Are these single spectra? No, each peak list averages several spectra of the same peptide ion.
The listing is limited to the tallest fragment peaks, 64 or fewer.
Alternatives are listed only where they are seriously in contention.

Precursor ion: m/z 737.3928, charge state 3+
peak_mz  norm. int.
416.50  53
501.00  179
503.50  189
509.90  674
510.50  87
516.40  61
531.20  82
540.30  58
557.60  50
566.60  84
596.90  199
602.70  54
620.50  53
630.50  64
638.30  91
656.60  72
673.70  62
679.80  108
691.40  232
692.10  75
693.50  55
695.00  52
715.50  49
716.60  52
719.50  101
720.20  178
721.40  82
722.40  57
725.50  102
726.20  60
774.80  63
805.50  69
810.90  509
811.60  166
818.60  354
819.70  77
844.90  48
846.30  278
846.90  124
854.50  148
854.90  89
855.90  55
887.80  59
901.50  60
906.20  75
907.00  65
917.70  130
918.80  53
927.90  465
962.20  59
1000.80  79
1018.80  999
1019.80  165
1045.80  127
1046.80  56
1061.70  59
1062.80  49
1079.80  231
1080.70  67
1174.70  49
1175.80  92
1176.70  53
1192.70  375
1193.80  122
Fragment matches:
ion	m/z
y3 +QLR	416.50
y4 +S	503.50
y5 +V	602.70
y6 +A	673.70
y9++ +PTM[+15.9949]	509.90
y10++ +I	566.60
y13++ +GSL	695.00
y16++ +NNA	844.90
b10	1079.80
b11 +I	1192.70
b11++	596.90
b16++	854.50
b18++ +SQ	962.20
y6-NH3	656.60
y9-H2O	1000.80
b5-NH3	620.50
b10-H2O	1061.70
y9 or b19++	1018.80
b10-H2O isotope	1062.80
b10 isotope	1080.70
b11 isotope	1193.80
Possible sequences:
#1 YFVLNNAGSLIPTM[+15.9949]AVSQLR	90%
Formula: C99H160N26O29S; Calculated mass: 2209.1565 Da; Matched intensity: 42%; Bonds covered: 9 of 19; From protein: Vitellogenin-1 (VTG1, P87498); Protein's organism: Gallus gallus; Residues whose order the peaks leave open: Y1-L4, N5-A7, G8-L10, P12-M14, L19-R20

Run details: Taxon: Gallus gallus. The fragmentation method was CID. Fragment masses are of low resolution, good to about 0.5 m/z.